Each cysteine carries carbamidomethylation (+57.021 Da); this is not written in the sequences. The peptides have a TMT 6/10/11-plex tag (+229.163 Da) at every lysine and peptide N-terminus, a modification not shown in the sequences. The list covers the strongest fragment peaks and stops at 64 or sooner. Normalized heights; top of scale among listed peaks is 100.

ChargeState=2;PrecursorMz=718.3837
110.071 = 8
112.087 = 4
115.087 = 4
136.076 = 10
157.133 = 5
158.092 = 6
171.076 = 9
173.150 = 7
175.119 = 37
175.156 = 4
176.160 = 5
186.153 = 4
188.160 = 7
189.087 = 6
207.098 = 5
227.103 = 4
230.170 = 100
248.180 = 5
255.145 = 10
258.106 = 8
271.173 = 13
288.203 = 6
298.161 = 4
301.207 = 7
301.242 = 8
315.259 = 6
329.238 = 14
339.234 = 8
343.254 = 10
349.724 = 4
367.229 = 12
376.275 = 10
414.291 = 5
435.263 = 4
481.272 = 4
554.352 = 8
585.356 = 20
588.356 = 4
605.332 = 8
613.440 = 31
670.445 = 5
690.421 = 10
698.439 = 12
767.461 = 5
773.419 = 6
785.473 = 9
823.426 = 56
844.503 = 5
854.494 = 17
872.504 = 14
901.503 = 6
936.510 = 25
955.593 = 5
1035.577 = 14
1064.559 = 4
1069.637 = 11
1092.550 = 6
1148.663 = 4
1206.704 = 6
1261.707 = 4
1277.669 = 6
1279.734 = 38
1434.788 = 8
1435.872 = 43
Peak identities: 207.098 is y2 | 301.207 is b1 | 414.291 is b2 | 585.356 is b5 | 698.439 is b6 | 785.473 is b7 | 872.504 is b8 | 189.087 is y2-H2O | 767.461 is b7-H2O | 854.494 is b8-H2O | 670.445 is a6 | 844.503 is a8 | 230.170 is cleaved tag
Plausible peptides:
1. AIGGGLSSVGGGSST: probable
Modifications: only the fixed ones; Error: +0.8 ppm

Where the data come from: Sample: Homo sapiens. Digestion protease: trypsin. What were the spectra measured on? Q Exactive HF-X. The software merged each recognised isotope cluster into one peak at charge 1.